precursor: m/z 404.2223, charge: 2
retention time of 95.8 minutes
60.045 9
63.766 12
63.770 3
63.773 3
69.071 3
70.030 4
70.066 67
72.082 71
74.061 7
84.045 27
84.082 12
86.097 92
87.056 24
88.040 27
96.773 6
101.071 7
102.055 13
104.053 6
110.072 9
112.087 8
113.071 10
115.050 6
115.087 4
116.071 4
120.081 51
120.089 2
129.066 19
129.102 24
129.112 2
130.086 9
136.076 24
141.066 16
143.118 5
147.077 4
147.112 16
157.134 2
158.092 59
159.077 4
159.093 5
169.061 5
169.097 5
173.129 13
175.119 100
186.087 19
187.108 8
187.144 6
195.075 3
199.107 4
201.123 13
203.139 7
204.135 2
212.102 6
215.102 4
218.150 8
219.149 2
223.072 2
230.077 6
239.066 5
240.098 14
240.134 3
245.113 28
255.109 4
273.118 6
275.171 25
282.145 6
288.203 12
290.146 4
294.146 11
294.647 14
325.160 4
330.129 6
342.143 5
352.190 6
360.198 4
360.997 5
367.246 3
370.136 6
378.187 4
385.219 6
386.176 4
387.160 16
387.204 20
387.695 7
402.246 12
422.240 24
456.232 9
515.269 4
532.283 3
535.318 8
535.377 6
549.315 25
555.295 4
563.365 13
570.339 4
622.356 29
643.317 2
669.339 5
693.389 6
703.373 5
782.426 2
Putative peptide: [+57.0215]-GASLFGAK (confidence 85%)
Intensity explained: 35% | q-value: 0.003 | Precursor neutral mass: 806.430 Da
Fragment assignments: 147.112: y(1) | 218.150: y(2) | 275.171: y(3) | 422.240: y(4) | 535.318: y(5) | 622.356: y(6) | 693.389: y(7) | 115.050: b(1) | 186.087: b(2) | 273.118: b(3) | 129.102: y(1)-18 | 130.086: y(1)-17 | 201.123: y(2)-17 | 255.109: b(3)-18 | 643.317: b(7)-18 | 87.056: a(1) | 158.092: a(2) | 60.045: S immonium | 84.082: K-17 immonium | 86.097: L/I immonium | 120.081: F immonium

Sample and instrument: Conditions of this sample: organism: Synechococcus; treatment: cyanophage infection. The peptides come from proteins digested with trypsin. Mass spectrometer Q Exactive, fragmentation HCD.